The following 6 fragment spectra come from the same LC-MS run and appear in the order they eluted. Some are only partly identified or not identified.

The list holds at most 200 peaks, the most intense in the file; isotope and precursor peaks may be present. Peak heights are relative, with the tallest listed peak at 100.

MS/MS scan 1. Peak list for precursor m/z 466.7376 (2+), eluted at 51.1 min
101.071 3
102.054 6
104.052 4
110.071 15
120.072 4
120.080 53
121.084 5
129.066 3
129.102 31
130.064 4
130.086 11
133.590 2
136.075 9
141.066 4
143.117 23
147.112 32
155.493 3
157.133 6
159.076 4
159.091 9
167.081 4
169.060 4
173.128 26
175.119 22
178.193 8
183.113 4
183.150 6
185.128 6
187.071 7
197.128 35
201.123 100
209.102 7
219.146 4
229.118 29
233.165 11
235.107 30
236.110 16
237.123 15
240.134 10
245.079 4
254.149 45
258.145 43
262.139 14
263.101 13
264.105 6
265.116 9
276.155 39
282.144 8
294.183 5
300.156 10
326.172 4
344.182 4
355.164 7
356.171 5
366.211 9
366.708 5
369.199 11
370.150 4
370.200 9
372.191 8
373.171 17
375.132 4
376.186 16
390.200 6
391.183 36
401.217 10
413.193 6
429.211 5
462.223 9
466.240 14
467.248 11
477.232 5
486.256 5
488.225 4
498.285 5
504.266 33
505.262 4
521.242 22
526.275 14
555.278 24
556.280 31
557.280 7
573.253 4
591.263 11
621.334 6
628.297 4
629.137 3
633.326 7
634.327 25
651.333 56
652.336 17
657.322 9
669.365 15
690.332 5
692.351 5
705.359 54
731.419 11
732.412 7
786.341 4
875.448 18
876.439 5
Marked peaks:
mz,ion
102.05,imm E
120.08,imm F
121.08,imm F isotope
129.10,y1-H2O
130.09,y1-NH3
141.07,a2
147.11,y1
169.06,b2
254.15,a3
258.15,y2-H2O
276.16,y2
282.14,b3
326.17,y5++
372.19,internal E(-18.01)IF
373.17,y3-H2O
376.19,internal FLD
391.18,y3
401.22,a4
429.21,b4
486.26,y4-H2O
504.27,y4
633.33,y5-H2O
651.33,y5
652.34,y5 isotope
657.32,b6
875.45,y7
Assignment: GE(-18.01)IFLDEK (more likely than not, 80%)

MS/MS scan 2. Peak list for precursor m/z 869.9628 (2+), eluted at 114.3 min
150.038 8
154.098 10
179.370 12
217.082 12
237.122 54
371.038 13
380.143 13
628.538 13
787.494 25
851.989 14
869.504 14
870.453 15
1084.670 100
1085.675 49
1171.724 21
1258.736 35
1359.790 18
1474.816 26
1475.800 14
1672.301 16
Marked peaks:
mz,ion
217.08,internal DT
237.12,a2
380.14,b3
787.49,y7
1084.67,y10
1085.68,y10 isotope
1171.72,y11
1258.74,y12
1359.79,y13
1474.82,y14
Assignment: TYDTSSPSILTLTAIR (highly likely, 90%)
Modifications: none; Bond coverage: 6 of 15

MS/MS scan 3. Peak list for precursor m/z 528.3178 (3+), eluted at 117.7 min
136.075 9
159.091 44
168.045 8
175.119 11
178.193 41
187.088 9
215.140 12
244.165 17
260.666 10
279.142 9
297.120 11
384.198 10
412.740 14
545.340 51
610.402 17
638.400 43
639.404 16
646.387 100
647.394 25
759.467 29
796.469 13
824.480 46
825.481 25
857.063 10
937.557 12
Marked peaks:
mz,ion
159.09,imm W
175.12,y1
215.14,internal LT
412.74,b7++
545.34,y5
610.40,a6
638.40,b6
639.40,b6 isotope
646.39,y6
647.39,y6 isotope
759.47,y7
824.48,b7
825.48,b7 isotope
937.56,b8
Assignment: TGRIPLWLTGSLLR (highly likely, 90%)
Modifications: none; Bond coverage: 5 of 13

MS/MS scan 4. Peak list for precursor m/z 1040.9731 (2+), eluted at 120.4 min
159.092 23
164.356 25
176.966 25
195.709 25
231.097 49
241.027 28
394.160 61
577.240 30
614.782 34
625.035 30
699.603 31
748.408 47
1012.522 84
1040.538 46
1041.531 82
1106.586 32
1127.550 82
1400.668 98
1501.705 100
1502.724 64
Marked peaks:
mz,ion
159.09,imm W
231.10,b2
394.16,b3
748.41,y6
1012.52,y8
1127.55,y9
1400.67,y11
1501.71,y12
Assignment: TEYWTC(+57.02)IDYTGQQLFR (highly likely, 90%)
Modifications: carbamidomethylation on C6; Bond coverage: 7 of 15

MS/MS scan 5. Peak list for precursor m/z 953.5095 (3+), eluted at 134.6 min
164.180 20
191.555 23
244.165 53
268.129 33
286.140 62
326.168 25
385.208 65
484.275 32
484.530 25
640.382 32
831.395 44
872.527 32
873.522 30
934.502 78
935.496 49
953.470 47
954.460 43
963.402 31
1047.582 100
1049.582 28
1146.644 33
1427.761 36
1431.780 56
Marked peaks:
mz,ion
244.17,y2
268.13,b3-H2O
286.14,b3
385.21,b4
484.28,b5
872.53,b8
873.52,b8 isotope
934.50,y8
1047.58,y9
1146.64,y10
1427.76,b13
1431.78,y13
Assignment: VADVVIKFPEEEAPSTVLSQNLFTPK (highly likely, 90%)
Modifications: none; Bond coverage: 9 of 25

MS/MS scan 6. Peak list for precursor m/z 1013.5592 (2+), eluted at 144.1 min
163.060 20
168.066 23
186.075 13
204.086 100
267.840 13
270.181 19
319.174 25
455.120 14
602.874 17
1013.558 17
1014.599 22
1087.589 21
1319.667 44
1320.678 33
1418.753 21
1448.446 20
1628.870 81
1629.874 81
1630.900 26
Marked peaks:
mz,ion
270.18,b3
319.17,y3
1013.56,p++
1087.59,y9
1319.67,y11
1320.68,y11 isotope
1418.75,y12
1628.87,y14
1629.87,y14 isotope
Assignment: GLVQPLVTMEQLLWVSGR (highly likely, 90%)
Modifications: none; Bond coverage: 6 of 17

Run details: The biological source of the sample is Homo sapiens. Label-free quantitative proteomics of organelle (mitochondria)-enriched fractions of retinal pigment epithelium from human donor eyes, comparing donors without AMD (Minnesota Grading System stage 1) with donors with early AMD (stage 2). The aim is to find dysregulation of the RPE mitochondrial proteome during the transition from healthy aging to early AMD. Conditions of this sample: material: retinal pigment epithelium, organelle-enriched fraction; clinical group: early AMD (Minnesota Grading System stage 2). Proteins were cut into peptides with trypsin. Acquisition instrument: Orbitrap Fusion Lumos.